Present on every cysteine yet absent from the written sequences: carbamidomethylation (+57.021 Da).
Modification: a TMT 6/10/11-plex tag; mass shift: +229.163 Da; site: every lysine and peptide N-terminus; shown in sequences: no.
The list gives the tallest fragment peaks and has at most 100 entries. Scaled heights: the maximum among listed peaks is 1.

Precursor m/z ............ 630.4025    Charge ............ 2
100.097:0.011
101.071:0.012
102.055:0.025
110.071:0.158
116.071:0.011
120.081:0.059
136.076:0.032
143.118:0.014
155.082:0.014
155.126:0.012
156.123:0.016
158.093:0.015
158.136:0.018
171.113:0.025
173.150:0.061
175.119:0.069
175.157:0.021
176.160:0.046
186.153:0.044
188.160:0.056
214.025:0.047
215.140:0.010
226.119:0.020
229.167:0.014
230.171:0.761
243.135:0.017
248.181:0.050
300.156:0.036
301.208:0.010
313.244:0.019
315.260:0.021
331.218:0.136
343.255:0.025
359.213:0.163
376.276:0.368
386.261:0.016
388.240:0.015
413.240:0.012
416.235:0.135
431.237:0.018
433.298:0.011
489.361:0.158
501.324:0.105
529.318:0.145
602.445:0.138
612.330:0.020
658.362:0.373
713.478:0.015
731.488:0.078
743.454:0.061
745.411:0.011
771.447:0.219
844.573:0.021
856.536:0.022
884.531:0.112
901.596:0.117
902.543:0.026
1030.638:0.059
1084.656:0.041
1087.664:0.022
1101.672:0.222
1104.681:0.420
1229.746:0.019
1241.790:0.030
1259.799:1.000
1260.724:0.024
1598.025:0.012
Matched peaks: {"376.276": "y(1) +K", "489.361": "y(2) +L", "602.445": "y(3) +L", "731.488": "y(4) +E", "844.573": "y(5) +L", "901.596": "y(6) +G", "359.213": "b(1) +E", "416.235": "b(2) +G", "529.318": "b(3) +L", "658.362": "b(4) +E", "771.447": "b(5) +L", "884.531": "b(6) +L", "713.478": "y(4)-H2O", "331.218": "a(1)", "388.240": "a(2)", "501.324": "a(3)", "743.454": "a(5)", "856.536": "a(6)", "1259.799": "p", "300.156": "GLE internal", "413.240": "GLEL internal", "102.055": "immonium E", "230.171": "whole tag"}
Shortlist:
#1 EGLELLK [likely, 75%]
#2 EGIEILK [unlikely, 25%]
These differ only by I and L, which have the same mass.

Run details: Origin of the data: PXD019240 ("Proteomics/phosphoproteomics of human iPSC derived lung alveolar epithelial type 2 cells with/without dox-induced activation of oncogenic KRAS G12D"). Taxonomy: Homo sapiens. Conditions of this sample: strain: iPSC line with NKX2-1 GFP and SFTPC tdTomato reporters; material: iPSC-derived alveolar epithelial type 2 cells; genotype: doxycycline-inducible KRAS G12D in AAVS1; extract: whole proteome; tmt mix: doxycycline vs vehicle. Enzymatic digestion was performed using trypsin. Spectra were acquired on Q Exactive HF-X. Fragment m/z values are singly charged equivalents where a charge could be assigned, and as recorded otherwise.